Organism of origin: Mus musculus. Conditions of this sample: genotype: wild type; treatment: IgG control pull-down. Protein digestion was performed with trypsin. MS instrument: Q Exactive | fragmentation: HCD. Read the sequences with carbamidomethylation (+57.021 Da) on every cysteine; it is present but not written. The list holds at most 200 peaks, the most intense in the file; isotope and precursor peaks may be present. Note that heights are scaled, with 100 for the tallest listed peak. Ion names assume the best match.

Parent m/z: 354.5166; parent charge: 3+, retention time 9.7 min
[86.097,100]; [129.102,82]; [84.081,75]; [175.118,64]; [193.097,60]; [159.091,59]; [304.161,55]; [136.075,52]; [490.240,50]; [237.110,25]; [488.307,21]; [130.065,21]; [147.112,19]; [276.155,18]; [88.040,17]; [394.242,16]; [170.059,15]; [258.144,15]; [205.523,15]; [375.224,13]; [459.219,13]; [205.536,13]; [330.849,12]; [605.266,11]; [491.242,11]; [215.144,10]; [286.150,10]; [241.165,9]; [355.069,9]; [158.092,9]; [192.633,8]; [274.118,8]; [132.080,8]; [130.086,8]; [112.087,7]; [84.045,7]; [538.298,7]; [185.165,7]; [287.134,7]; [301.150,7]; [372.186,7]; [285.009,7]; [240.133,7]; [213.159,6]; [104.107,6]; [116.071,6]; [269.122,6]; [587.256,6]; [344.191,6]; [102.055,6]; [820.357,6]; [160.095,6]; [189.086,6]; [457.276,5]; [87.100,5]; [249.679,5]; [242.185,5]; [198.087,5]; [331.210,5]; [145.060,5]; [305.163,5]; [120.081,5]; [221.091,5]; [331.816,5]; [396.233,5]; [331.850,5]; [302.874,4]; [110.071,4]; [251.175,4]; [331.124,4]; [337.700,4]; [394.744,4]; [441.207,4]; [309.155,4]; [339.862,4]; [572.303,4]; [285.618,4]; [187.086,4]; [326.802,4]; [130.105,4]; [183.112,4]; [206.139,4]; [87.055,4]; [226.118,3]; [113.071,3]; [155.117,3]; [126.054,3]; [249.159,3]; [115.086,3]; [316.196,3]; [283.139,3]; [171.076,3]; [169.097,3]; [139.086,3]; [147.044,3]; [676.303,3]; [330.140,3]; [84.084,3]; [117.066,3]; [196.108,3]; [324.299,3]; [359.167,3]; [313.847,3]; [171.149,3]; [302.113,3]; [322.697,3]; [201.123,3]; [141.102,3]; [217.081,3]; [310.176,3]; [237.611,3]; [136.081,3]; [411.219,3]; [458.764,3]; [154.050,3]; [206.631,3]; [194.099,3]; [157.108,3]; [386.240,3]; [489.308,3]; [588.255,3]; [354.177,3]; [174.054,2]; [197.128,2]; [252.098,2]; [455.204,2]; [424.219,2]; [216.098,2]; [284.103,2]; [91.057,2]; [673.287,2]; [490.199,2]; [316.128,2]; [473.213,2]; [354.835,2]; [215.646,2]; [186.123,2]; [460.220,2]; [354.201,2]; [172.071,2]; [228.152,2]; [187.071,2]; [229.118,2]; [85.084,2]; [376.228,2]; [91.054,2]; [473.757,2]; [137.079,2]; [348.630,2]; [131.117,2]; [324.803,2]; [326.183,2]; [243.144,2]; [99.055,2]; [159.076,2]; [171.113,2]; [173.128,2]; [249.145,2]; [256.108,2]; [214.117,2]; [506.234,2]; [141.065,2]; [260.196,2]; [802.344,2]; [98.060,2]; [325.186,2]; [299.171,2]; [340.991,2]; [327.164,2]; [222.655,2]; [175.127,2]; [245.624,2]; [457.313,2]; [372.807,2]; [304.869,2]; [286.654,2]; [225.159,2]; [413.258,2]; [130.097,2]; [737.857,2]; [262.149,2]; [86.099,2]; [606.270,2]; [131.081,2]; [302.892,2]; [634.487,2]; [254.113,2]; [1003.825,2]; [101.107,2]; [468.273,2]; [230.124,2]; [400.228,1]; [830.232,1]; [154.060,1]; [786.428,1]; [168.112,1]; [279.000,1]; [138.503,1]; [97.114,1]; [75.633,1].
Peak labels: y1 at 175.12 | y2 at 304.16 | y3 at 490.24 | y3++ at 245.62 | y4 at 605.27 | y5 at 676.30 | y7 at 820.36 | b2 at 242.19 | b4 at 386.24 | b5 at 457.28 | b6 at 572.30 | y1-H2O at 157.11 | y1-NH3 at 158.09 | y2-H2O at 286.15 | y2-NH3 at 287.13 | y3-NH3 at 473.21 | y3-NH3++ at 237.11 | y4-H2O at 587.26 | y5-NH3++ at 330.14 | y7-H2O at 802.34 | b2-NH3 at 225.16 | b3-H2O++ at 141.10 | internal GSA-H2O at 198.09 | internal GSA at 216.10 | internal GSAD at 331.12 | internal KGSA at 344.19 | imm(E-H2O) at 84.05 | imm(K-NH3) at 84.08 | imm(L/I) at 86.10 | imm(D) at 88.04 | imm(K) at 101.11 | imm(E) at 102.06 | imm(R-NH3) at 112.09 | imm(W) at 159.09 | imm(K-NH3) iso1 at 85.08 | imm(L/I) iso1 at 87.10 | imm(W) iso1 at 160.10 | y3-NH3++ iso1 at 237.61 | y2 iso1 at 305.16 | y3 iso1 at 491.24 | y4-H2O iso1 at 588.26 | y4 iso1 at 606.27
Plausible peptides:
#1 LKGSADWER, confident
Modifications: none
Theoretical neutral mass: 1060.5302 Da
Precursor error: -2.1 ppm
Matched intensity: 42%
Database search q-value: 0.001
Taxon: Mus musculus
Order not fixed by the main ion series: L1-K2, G3-S4